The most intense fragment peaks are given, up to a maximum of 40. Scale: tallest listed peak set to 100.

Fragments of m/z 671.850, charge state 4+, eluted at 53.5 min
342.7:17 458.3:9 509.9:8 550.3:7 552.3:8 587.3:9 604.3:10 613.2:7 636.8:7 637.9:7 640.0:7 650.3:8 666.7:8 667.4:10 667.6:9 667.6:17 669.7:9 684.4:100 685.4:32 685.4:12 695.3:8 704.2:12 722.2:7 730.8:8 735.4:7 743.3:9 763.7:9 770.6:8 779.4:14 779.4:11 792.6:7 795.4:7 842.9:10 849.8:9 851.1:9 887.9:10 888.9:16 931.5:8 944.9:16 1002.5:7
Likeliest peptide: ASEVFHGRMAMLGVAGC[Carbamidomethyl]LIPELLGR
Posterior probability: 90%
Alternatives: none
Theoretical neutral mass: 2683.3761 Da | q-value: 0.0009 | Order not shown by the fragments: A1-S2, E3-C17, L22-R25
Annotated peaks: y4 (458.3), y5 (587.3), y6 (684.4), y6++ (342.7), y23+++ (842.9), b17++ (887.9), b18++ (944.9), b21+++ (743.3), b15-H2O++ (770.6), b15++ or y7-H2O (779.4), y6 isotope (685.4)

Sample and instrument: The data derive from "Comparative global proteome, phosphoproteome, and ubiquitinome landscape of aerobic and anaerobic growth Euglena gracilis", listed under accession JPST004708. Sample origin: Euglena gracilis. Sample conditions: strain: NIES-48; material: cells; treatment: anaerobic (sealed, dark, no shaking, 2 days); medium: nitrogen-free modified Cramer-Myers medium pH 3.5; extract: K-epsilon-GG ubiquitin remnant peptide enrichment; method: timsTOF HT, 60 min gradient, DDA. Proteolytic enzyme: trypsin. MS2 resolution: low (0.5 m/z tolerance).